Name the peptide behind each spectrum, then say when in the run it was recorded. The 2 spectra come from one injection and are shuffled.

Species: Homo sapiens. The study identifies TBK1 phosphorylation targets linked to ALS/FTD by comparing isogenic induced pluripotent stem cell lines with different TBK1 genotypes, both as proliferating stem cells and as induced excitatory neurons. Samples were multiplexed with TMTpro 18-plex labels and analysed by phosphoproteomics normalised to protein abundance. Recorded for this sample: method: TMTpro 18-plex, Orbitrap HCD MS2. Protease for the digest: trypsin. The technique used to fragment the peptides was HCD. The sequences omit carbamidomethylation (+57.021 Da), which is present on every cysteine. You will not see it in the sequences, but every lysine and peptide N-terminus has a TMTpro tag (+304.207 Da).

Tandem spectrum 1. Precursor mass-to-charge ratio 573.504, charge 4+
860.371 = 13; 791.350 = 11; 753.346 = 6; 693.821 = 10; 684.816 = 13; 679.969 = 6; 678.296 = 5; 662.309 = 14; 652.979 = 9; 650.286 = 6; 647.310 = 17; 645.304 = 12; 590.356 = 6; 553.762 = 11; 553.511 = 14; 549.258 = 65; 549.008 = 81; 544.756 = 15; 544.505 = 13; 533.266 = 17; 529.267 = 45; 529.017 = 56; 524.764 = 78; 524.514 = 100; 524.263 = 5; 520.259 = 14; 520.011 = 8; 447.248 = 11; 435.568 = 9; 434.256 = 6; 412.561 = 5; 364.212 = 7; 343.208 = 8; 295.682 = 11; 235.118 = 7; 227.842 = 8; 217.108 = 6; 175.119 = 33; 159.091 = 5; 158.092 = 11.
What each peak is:
- 158.09: y1-NH3
- 159.09: immonium W
- 175.12: y1
- 295.68: b2(2+)
- 364.21: b3(2+)
- 434.26: b1
- 447.25: b5-H3PO4(2+)
- 533.27: y4
- 549.01: prec-H3PO4(4+)
- 549.26: prec-H3PO4(4+) 13C
- 590.36: b2
- 662.31: y5
- 791.35: y6
- 860.37: y7-H3PO4
First choice: ERHPS[+79.9663]WRS[+79.9663]EETQER
Probability correct: 0.99
Eluted at 82.5 min

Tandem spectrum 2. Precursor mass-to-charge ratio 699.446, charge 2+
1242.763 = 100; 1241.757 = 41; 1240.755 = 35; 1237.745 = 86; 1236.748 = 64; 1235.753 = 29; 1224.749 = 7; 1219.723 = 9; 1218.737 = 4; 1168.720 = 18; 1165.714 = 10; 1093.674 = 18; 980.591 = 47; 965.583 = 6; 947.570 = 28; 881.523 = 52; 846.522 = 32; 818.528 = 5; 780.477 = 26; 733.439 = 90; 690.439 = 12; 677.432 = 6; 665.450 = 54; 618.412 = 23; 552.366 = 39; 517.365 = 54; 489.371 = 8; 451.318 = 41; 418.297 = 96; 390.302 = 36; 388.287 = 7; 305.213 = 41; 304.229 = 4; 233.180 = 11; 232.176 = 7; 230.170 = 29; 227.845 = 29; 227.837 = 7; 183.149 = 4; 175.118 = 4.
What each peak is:
- 305.21: cleaved tag
- 390.30: a1
- 418.30: b1
- 451.32: y1
- 489.37: a2
- 517.37: b2
- 552.37: y2
- 618.41: b3
- 665.45: y3
- 690.44: prec-H2O(2+)
- 733.44: b4
- 780.48: y4
- 818.53: a5
- 846.52: b5
- 881.52: y5
- 947.57: b6
- 980.59: y6
First choice: LVTDLTK
Probability correct: 0.99
Eluted at 154.2 min